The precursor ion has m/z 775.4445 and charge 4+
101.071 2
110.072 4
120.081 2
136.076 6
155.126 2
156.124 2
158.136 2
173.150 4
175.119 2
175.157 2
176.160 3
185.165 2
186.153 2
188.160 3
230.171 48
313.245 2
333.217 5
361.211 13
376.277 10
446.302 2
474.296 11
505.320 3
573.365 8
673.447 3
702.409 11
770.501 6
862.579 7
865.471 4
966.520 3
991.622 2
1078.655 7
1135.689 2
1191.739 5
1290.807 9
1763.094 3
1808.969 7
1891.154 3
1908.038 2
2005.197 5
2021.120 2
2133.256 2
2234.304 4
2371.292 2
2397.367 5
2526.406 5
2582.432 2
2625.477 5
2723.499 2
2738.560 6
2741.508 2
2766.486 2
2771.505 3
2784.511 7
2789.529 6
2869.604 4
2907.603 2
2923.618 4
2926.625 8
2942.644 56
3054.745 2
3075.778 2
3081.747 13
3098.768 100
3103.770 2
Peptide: (tmt)-MLVEYTQNQK(tmt)DVLSEK(tmt)EK(tmt) [secure]
Precursor mass error: -0.5 ppm
Share of listed intensity explained: 66%
Backbone bonds with an ion: 16 of 17
Protein match: Regulation of nuclear pre-mRNA domain-containing protein 1B (RPRD1B, Q9NQG5)
Position in protein: 257-274
Protein's organism: Homo sapiens
Assigned peaks:
101.071 2 Q immonium
110.072 4 unknown
120.081 2 unknown
136.076 6 Y immonium
155.126 2 unknown
156.124 2 unknown
158.136 2 unknown
173.150 4 unknown
175.119 2 unknown
175.157 2 unknown
176.160 3 unknown
185.165 2 unknown
186.153 2 unknown
188.160 3 unknown
230.171 48 cleaved tag
313.245 2 unknown
333.217 5 a1+
361.211 13 b1+
376.277 10 y1+
446.302 2 a2+
474.296 11 b2+
505.320 3 y2+
573.365 8 b3+
673.447 3 unknown
702.409 11 b4+
770.501 6 unknown
862.579 7 y3+
865.471 4 b5+
966.520 3 b6+
991.622 2 y4+
1078.655 7 y5+
1135.689 2 unknown
1191.739 5 y6+
1290.807 9 y7+
1763.094 3 y9+
1808.969 7 b11+
1891.154 3 y10+
1908.038 2 b12+
2005.197 5 y11+
2021.120 2 b13+
2133.256 2 y12+
2234.304 4 y13+
2371.292 2 unknown
2397.367 5 y14+
2526.406 5 y15+
2582.432 2 unknown
2625.477 5 y16+
2723.499 2 b17+
2738.560 6 y17+
2741.508 2 unknown
2766.486 2 unknown
2771.505 3 unknown
2784.511 7 unknown
2789.529 6 unknown
2869.604 4 unknown
2907.603 2 unknown
2923.618 4 unknown
2926.625 8 unknown
2942.644 56 unknown
3054.745 2 unknown
3075.778 2 unknown
3081.747 13 unknown
3098.768 100 precursor+
3103.770 2 unknown

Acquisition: Sample from Homo sapiens. Sample details: strain: iPSC line with NKX2-1 GFP and SFTPC tdTomato reporters; material: iPSC-derived alveolar epithelial type 2 cells; genotype: doxycycline-inducible KRAS G12D in AAVS1; extract: whole proteome; tmt mix: doxycycline vs vehicle. Digestion: trypsin. MS instrument: Q Exactive HF-X. Multiply charged fragments may be listed at their singly charged m/z, since the data were charge-deconvoluted.